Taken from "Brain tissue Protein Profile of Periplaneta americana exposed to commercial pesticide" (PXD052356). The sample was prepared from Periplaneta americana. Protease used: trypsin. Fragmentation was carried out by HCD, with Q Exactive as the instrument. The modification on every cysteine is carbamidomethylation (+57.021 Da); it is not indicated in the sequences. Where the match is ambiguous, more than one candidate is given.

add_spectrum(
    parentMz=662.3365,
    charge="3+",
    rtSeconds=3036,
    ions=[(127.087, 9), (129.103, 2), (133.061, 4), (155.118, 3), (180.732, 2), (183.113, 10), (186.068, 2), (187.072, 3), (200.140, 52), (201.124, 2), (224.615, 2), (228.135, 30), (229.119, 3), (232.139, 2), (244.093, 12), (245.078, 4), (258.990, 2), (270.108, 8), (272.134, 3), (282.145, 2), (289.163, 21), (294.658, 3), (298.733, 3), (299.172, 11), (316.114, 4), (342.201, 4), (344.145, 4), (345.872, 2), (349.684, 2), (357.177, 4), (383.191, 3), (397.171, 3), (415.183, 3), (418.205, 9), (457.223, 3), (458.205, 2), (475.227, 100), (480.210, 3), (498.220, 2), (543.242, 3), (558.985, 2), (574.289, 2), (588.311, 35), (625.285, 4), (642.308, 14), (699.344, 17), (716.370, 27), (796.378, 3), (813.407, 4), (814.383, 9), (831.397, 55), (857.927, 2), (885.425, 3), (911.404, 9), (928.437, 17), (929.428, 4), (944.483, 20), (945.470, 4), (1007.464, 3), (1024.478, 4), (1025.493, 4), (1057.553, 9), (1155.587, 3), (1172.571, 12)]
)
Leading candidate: NLADEVK[+43.0058]DLLDQIGEGGR (prob. 90%)
Modified residues: carbamylation on K7
Formula: C82H137N25O32
Matched intensity: 82%
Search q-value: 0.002
Residues whose order the peaks leave open: N1-L2, D4-E5, G17-R18
Fragment assignments: 187.072 = AD internal; 200.140 = a2+; 201.124 = EV-CO internal; 228.135 = b2+; 229.119 = EV internal; 232.139 = y2+; 244.093 = DQ internal; 245.078 = DE internal; 272.134 = y3-NH3+; 282.145 = b3-NH3+; 289.163 = y3+; 294.658 = y6++; 299.172 = b3+; 316.114 = ADE internal; 342.201 = DLL internal; 344.145 = DEV internal; 349.684 = y7-H2O++; 357.177 = LDQ internal; 397.171 = b4-NH3+; 415.183 = ADEV internal; 418.205 = y4+; 458.205 = y5-NH3+; 475.227 = y5+; 543.242 = b5+; 588.311 = y6+; 625.285 = b6-NH3+; 642.308 = b6+; 699.344 = b12++; 716.370 = y7+; 796.378 = b7-NH3+; 813.407 = b7+; 831.397 = y8+; 911.404 = b8-NH3+; 928.437 = b8+; 944.483 = y9+; 1057.553 = y10+